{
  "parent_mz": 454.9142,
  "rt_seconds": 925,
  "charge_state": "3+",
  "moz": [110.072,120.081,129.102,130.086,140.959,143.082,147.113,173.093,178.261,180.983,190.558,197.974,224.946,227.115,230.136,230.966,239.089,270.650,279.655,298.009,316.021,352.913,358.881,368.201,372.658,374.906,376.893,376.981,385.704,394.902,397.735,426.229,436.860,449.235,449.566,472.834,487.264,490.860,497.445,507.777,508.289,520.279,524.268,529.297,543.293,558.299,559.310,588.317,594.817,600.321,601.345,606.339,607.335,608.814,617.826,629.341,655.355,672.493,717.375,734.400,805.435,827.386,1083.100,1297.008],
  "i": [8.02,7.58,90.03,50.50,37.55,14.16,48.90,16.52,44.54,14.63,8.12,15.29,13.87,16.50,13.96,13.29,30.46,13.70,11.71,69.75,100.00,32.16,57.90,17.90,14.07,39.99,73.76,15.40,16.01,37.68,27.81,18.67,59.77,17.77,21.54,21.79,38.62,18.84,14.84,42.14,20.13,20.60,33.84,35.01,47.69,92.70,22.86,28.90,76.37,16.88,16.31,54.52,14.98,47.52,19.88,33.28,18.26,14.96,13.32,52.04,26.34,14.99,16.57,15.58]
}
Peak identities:
| m/z | ion |
|---|---|
| 147.113 | y1 +K |
| 606.339 | y5 |
| 734.400 | y6 +Q |
| 805.435 | y7 +A |
| 487.264 | b5 |
| 558.299 | b6 +A |
| 279.655 | b6(2+) |
| 629.341 | b7 +A |
| 507.777 | b10(2+) +QTR |
| 543.293 | b11(2+) +A |
| 608.814 | b12(2+) +M |
| 129.102 | y1-18 |
| 130.086 | y1-17 |
| 717.375 | y6-17 |
| 227.115 | b2-17 |
| 270.650 | b6-18(2+) |
| 601.345 | a7 |
| 449.235 | p-17(3+) |
| 449.566 | p-17(3+) M+1 |
Proposed peptides:
  SRVGSAAQTRAMK (confidence 0.99)
Calculated monoisotopic mass: 1361.7198 Da; Intensity explained: 37%; Backbone bonds with an ion: 7 of 12; Source protein: ATP synthase F(1) complex subunit alpha, mitochondrial (ATP5F1A, P25705); Measured neutral mass: 1361.721 Da; Residues the ladder does not order: S1-S5, T9-R10

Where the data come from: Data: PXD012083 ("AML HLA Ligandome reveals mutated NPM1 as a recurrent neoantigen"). Species of origin: Homo sapiens. No digest: the peptides were measured without adding a protease. Fragment ions were generated by HCD.